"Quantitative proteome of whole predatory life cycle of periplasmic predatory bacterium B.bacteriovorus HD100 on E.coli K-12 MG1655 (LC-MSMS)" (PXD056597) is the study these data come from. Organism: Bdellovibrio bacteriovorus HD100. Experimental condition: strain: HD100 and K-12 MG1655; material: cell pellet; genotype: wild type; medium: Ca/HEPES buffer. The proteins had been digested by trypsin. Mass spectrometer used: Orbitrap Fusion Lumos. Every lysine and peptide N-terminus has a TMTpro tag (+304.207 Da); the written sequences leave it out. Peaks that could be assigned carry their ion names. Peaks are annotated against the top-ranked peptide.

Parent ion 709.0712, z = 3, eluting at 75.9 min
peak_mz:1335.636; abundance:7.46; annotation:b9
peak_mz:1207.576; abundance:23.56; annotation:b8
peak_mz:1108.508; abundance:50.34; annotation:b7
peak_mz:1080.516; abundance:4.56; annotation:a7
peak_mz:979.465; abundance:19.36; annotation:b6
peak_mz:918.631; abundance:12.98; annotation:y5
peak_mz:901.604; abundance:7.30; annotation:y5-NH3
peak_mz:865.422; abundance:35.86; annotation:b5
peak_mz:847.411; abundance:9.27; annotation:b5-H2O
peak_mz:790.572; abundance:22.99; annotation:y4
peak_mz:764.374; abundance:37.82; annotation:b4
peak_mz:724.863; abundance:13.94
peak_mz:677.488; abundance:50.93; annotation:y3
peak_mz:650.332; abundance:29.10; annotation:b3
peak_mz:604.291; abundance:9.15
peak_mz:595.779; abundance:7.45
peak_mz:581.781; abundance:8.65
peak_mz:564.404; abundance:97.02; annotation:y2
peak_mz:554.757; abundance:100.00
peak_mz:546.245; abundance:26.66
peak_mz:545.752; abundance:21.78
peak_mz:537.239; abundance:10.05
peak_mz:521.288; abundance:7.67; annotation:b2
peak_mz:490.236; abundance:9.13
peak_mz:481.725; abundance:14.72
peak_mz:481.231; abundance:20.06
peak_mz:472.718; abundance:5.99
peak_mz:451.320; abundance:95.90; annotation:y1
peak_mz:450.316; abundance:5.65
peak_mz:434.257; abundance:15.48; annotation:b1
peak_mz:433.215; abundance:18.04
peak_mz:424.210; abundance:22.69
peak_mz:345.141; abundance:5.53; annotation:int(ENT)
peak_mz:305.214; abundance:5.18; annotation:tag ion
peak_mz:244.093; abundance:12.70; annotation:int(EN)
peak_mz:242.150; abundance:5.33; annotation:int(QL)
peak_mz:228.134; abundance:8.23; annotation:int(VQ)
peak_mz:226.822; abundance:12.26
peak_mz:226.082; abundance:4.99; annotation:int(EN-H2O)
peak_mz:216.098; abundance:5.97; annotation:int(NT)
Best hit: ESENTNEVQLLLK
Certainty: 0.99
Modified residues: only the fixed ones; Precursor mass error: -0.3 ppm; Intensity explained: 65%; Bonds covered: 12 of 12; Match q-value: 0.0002; Source protein: Uncharacterized protein TP-0789 domain-containing protein (Bd3159, Q6MIJ7)